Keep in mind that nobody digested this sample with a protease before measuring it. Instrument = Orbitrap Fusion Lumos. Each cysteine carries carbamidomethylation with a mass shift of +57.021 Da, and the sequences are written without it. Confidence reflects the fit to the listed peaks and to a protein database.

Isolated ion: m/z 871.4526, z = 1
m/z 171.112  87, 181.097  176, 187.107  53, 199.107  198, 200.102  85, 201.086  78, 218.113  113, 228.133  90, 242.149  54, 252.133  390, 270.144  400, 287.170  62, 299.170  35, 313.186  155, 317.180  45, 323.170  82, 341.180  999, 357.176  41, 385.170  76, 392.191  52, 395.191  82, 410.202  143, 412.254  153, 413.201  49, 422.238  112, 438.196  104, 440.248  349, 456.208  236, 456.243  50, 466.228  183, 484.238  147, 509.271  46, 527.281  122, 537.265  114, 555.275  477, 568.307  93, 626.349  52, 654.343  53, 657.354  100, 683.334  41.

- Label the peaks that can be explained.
  - y(2), 218.113
- y(3), 317.180
- y(7), 657.354
- b(4), 413.201
- b(5), 484.238
- b(6), 555.275
- b(7), 654.343
- y(2)-H2O, 200.102
- y(3)-H2O, 299.170
- b(4)-H2O, 395.191
- b(5)-H2O, 466.228
- b(6)-H2O, 537.265
- a(2), 187.107
- a(5), 456.243
- a(6), 527.281
- a(7), 626.349
- internal AAV, 242.149
- internal PTA-H2O, 252.133
- internal PTA, 270.144
- internal PTAA, 341.180
- internal PTAAV, 440.248
- internal PTAAVQ, 568.307

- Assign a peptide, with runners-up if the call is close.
  DVPTAAVQA (99%)